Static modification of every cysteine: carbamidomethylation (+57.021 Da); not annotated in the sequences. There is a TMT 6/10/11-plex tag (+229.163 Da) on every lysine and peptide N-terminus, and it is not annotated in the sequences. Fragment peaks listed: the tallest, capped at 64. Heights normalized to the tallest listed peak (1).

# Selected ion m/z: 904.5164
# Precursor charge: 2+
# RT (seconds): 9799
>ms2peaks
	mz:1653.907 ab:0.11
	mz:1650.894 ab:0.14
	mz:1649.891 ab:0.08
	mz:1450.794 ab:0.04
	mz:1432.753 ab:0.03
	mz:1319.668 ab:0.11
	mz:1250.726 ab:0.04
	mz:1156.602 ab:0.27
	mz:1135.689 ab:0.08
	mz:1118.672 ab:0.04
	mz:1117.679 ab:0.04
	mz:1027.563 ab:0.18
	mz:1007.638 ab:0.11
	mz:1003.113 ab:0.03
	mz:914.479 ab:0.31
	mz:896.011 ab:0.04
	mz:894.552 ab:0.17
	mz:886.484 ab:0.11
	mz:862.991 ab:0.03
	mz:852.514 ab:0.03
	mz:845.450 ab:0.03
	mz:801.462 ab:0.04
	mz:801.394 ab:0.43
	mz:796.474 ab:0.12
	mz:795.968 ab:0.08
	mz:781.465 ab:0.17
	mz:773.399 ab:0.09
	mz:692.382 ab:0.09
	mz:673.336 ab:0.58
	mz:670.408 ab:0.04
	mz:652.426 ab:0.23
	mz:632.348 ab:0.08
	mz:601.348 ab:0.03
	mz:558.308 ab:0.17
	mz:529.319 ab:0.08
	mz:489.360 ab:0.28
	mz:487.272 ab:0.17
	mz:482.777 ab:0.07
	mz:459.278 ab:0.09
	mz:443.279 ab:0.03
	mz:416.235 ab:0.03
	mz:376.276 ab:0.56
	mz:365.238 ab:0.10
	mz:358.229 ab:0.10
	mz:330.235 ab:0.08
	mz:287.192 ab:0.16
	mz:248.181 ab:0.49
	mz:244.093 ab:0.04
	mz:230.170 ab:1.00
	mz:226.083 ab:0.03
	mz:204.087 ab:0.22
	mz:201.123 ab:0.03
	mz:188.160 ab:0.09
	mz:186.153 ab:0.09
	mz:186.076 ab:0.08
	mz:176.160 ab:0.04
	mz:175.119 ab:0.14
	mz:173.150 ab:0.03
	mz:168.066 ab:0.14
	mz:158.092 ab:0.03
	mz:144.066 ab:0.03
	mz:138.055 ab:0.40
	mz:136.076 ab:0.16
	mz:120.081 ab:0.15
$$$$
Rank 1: GAEADQIIEYLK
Probability: 99%
Modifications: only the fixed ones
Chemical formula: C76[13C]8H136N16[15N]2O25
Calculated mass: 1807.0133 Da
Precursor mass error: +2.7 ppm
Backbone bonds with an ion: 11 of 11
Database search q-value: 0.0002
Taxon: Homo sapiens
Peak identities:
ion	m/z
y1	376.276
y2	489.360
y3	652.426
y4	781.465
y5	894.552
y6	1007.638
y7	1135.689
y8	1250.726
y10	1450.794
b1	287.192
b2	358.229
b3	487.272
b4	558.308
b5	673.336
b6	801.394
b7	914.479
b8	1027.563
b9	1156.602
b10	1319.668
b11	1432.753
y7-H2O	1117.679
y7-NH3	1118.672
a2	330.235
a3	459.278
a6	773.399
a7	886.484
precursor-NH3²⁺	896.011
internal DQ	244.093
Imm-Y	136.076
intact tag	230.170

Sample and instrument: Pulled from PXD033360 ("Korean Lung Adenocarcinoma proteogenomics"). The sample was obtained from Homo sapiens. Protease: trypsin. Fragment spectra were generated by HCD and measured on Q Exactive.